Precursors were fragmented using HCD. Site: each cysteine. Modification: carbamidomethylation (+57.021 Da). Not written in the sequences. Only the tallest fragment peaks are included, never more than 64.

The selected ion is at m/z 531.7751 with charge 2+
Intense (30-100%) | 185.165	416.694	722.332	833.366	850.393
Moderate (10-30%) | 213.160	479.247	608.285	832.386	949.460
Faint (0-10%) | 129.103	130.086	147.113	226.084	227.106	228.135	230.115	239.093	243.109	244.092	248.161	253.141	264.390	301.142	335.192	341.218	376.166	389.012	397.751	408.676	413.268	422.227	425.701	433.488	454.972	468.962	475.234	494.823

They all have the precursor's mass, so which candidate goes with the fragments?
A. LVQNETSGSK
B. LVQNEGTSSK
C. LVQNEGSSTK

Answer C: LVQNEGSSTK. Matches among the b and y ions: 10 for A, 11 for B and 13 for C.

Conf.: firm
Ion assignments: 185.165 is a2, 850.393 is y8, 833.366 is y8-NH3, 722.332 is y7, 416.694 is y8-H2O 2+, 213.160 is b2, 479.247 is y5, 832.386 is y8-H2O, 608.285 is y6, 949.460 is y9, 335.192 is y3, 248.161 is y2, 228.135 is internal VQ, 425.701 is y8 2+, 147.113 is y1, 475.234 is y9 2+, 341.218 is b3, 422.227 is y4, 129.103 is y1-H2O, 226.084 is internal NE-H2O, 244.092 is internal NE, 130.086 is y1-NH3, 243.109 is internal QN